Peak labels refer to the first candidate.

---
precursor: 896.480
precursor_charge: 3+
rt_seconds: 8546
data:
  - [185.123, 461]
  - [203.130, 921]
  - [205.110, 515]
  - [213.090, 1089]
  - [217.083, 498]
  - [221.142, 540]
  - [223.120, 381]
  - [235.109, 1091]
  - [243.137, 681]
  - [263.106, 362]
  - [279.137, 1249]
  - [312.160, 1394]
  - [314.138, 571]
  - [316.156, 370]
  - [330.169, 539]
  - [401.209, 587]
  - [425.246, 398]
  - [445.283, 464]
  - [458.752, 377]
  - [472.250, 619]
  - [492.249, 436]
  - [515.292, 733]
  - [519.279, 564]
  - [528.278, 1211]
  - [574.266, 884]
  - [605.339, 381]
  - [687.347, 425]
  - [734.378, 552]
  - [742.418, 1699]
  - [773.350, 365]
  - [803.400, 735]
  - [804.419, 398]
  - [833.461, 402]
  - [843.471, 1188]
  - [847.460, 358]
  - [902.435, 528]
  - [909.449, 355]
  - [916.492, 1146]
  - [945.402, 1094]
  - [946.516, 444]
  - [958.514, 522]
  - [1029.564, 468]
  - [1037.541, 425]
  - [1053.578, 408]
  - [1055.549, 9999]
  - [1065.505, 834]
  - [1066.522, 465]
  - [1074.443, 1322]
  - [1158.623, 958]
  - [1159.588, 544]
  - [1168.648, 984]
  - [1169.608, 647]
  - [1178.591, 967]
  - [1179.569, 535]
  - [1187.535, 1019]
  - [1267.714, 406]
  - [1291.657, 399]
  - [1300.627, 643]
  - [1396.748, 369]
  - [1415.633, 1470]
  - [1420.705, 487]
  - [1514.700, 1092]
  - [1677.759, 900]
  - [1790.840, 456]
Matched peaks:
m/z 1055.55: y11+
m/z 742.42: y8+
m/z 312.16: internal-PDV
m/z 528.28: y11++
m/z 843.47: y9+
m/z 235.11: a2+
m/z 1168.65: y12+
m/z 1178.59: b11+
m/z 574.27: b5+
m/z 1065.51: b10+
m/z 314.14: internal-PDT
m/z 519.28: y11-H2O++
m/z 902.44: b9+
m/z 1420.71: b13+
m/z 445.28: y5+
m/z 1037.54: y11-H2O+
m/z 687.35: b6+
m/z 1267.71: y13+
m/z 1291.66: b12+
m/z 425.25: internal-PDVI
m/z 1396.75: y14+
m/z 263.11: b2+
Best hit: DFPDVISGAYIIEVIPDTPAEAGGLK
Probability correct: 90%
Chemical formula: C123H191N27O40
Calculated monoisotopic mass: 2686.3742 Da
Explained intensity: 48%
Bonds covered: 13 of 25
From protein: Serine protease HTRA1 (HTRA1, Q92743)
Organism: Homo sapiens
Stretches of unproven order: D1-F2, P3-V5, S7-A9, P16-D17, P19-E21, A22-K26
Another precursor seems to contribute: DTLAAISEVLYVDLLEGDTEC[+57.0215]HAR, 3+, precursor 897.45. Ions: b2+ 217.08, b3+ 330.17, b4+ 401.21, y6+ 773.35, y8+ 945.40, y9+ 1074.44, y12+ 1415.63, y13+ 1514.70

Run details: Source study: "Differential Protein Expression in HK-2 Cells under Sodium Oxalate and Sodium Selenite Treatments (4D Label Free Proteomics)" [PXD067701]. This one is from Homo sapiens. Recorded for this sample: strain: HK-2; material: cells; treatment: sodium oxalate. Digestion was done with trypsin. MS2 spectra: HCD, acquired on Q Exactive.